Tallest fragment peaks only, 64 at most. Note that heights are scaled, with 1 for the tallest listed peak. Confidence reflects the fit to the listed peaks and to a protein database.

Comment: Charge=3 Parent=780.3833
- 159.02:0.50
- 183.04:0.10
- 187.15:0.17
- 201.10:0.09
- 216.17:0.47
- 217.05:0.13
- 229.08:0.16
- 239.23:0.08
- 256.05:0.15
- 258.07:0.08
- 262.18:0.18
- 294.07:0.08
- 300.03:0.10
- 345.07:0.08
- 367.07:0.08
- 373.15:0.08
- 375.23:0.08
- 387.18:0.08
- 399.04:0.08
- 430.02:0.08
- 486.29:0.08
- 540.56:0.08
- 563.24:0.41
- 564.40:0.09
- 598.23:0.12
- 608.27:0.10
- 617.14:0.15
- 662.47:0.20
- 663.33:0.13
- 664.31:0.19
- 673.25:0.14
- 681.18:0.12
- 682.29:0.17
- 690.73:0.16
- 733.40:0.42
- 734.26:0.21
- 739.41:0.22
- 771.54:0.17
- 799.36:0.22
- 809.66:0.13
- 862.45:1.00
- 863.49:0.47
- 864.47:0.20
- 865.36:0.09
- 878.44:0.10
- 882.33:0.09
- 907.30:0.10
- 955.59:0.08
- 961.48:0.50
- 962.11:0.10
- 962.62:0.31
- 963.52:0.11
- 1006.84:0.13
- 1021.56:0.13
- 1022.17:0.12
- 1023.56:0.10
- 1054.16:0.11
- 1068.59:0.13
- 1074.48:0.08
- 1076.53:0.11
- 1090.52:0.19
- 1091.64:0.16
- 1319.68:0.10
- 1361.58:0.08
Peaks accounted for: y2 262.18, y3 375.23, y5 563.24, y6 662.47, y7 733.40, y7^2 367.07, y8 862.45, y9 961.48, y10 1090.52, b2 216.17, b3 345.07, b9 1021.56, b13^2 739.41, b7-18 799.36, b12-17 1361.58, y5 isotope 564.40, y7 isotope 734.26, y8 isotope 863.49, y10 isotope 1091.64
Proposed peptide: SQESK(+57.02)SLGFNNEVEAVSTLDK (confidence 65%) or another sequence or form (confidence 35%)

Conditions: The biological material was derived from Arabidopsis thaliana. Experimental condition: material: seedlings (2-week-old); extract: anti-GFP immunoprecipitate. The digest was prepared with trypsin. Instrument used: Orbitrap Fusion. MS2 resolution: low (0.5 m/z tolerance).